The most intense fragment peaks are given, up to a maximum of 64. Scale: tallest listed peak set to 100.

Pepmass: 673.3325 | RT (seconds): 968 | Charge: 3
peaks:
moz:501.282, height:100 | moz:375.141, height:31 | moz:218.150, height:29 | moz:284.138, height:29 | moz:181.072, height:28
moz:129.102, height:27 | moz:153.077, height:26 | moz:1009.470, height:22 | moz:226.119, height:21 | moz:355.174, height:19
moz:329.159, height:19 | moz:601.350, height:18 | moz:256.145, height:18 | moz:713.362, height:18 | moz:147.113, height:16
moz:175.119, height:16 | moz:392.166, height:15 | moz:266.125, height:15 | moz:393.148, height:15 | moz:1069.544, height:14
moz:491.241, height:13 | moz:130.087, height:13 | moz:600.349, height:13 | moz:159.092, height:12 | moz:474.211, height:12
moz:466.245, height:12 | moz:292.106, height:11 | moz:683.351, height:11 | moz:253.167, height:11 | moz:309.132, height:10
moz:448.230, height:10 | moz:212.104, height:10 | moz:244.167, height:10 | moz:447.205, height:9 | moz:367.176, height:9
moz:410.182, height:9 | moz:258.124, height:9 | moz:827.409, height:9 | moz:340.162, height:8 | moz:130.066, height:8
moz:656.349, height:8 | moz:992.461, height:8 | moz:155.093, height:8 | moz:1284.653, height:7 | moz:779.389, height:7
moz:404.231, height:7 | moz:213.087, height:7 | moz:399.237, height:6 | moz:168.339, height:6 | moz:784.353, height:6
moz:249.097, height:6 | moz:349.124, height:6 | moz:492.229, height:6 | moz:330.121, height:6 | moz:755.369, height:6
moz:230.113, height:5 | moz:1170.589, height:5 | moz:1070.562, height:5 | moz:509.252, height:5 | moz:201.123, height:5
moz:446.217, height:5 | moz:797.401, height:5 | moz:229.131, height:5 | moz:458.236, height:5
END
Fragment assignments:
147.11 y1
218.15 y2
404.23 y3
501.28 y4
713.36 y6
827.41 y7
1069.54 y10
1170.59 y11
1284.65 y12
755.37 y14^2+
181.07 b1
309.13 b2
410.18 b3
509.25 b4
129.10 y1-H2O
130.09 y1-NH3
201.12 y2-NH3
292.11 b2-NH3
392.17 b3-H2O
393.15 b3-NH3
491.24 b4-H2O
492.23 b4-NH3
153.08 a1
212.10 int NP
213.09 int PD
226.12 int PQ
230.11 int QT
256.15 int PW-CO
258.12 int WA
284.14 int PW
340.16 int PQN
355.17 int PWA
159.09 imm(W)
Proposed peptides:
- (carb)-HQTVPQNTGGKNPDPWAK: 90%
Mods: carbamylation on the N-terminus
Chemical formula: C87H132N28O28
Error: -0.5 ppm
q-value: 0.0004

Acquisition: Biological source: Homo sapiens. Sample conditions: material: serum; clinical group: HLA-conferred type 1 diabetes risk; time: time of delivery. Peptides were generated by digestion with trypsin. Tandem mass spectra were obtained on Q Exactive HF by means of HCD fragmentation.